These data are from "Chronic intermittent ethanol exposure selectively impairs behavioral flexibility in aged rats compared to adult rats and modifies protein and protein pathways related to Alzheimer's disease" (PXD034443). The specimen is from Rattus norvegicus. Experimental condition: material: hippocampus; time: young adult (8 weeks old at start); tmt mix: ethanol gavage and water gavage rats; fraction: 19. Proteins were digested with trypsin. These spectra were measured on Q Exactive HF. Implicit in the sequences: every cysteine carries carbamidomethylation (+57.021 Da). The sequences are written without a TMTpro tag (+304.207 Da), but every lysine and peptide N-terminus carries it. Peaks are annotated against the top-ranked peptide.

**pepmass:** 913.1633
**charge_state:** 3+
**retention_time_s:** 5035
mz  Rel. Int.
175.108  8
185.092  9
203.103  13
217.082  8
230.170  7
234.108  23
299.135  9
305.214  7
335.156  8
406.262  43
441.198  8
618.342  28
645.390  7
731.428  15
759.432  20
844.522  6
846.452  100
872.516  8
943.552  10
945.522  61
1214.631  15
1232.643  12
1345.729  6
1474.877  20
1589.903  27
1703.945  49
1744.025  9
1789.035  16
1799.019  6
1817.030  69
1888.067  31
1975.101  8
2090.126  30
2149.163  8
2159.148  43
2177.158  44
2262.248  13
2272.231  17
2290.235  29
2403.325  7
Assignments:
175.108 → internal TT-CO
185.092 → internal TT-H2O
203.103 → internal TT
217.082 → y2-NH3
234.108 → y2
305.214 → tag ion
335.156 → y3
406.262 → b1
441.198 → internal PDLD
618.342 → b3
645.390 → internal PKD
731.428 → b4
759.432 → internal PKDN
846.452 → b5
872.516 → internal PKDNI
943.552 → internal PKDNIA
945.522 → b6
1474.877 → b8
1589.903 → b9
1703.945 → b10
1789.035 → a11
1799.019 → b11-H2O
1817.030 → b11
1888.067 → b12
1975.101 → b13
2090.126 → b14
2149.163 → a15
2159.148 → b15-H2O
2177.158 → b15
2262.248 → a16
2272.231 → b16-H2O
2290.235 → b16
2403.325 → b17
Top hit: TPDLDVPKDNIASDSLLTTN (99%)
Modifications: only the fixed ones
Formula: C106[13C]14H199N25[15N]4O42
Calculated monoisotopic mass: 2736.4679 Da
Peptide ends: one end was not made by the enzyme
Order taken from the database: P2-D3, P7-K8, T19-N20